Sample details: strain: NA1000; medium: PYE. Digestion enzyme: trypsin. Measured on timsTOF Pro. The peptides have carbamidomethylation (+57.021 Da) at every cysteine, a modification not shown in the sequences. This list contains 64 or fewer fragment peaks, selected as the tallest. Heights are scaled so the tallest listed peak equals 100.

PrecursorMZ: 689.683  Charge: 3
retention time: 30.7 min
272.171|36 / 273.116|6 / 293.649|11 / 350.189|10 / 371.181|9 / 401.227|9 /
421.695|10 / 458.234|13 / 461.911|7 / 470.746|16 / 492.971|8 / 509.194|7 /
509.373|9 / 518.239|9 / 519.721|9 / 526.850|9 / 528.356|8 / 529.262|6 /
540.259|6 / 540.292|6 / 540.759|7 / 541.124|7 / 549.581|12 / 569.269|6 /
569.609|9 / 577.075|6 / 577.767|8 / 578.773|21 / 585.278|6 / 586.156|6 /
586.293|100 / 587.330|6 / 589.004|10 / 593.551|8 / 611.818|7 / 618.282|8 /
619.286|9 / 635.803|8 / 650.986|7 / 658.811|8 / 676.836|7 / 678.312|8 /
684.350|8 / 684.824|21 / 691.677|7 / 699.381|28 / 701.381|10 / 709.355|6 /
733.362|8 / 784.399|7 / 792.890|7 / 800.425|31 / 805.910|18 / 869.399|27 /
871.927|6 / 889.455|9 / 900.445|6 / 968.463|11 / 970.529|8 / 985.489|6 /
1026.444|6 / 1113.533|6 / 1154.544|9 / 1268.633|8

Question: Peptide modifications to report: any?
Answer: No.

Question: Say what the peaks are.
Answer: 272.171: y2 +PR, 458.234: y4 +AD, 586.293: y5 +Q, 293.649: y5(2+), 699.381: y6 +I, 350.189: y6(2+), 800.425: y7 +T, 970.529: y9 +GL, 529.262: b5, 869.399: b8 +PNE, 968.463: b9 +V, 1154.544: b11 +EG, 577.767: b11(2+), 684.824: b13(2+) +LT, 569.269: y5-17, 540.259: b10-18(2+), 540.759: b10-18(2+) 13C

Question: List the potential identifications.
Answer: VKDEGPNEVEGLTIQADPR, almost certain, 99%

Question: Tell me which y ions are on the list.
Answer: y2, y4, y5, y6, y7 and y9.

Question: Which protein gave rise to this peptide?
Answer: TonB-dependent outer membrane receptor (CCNA_02106, A0A0H3C874), residues 43 to 61.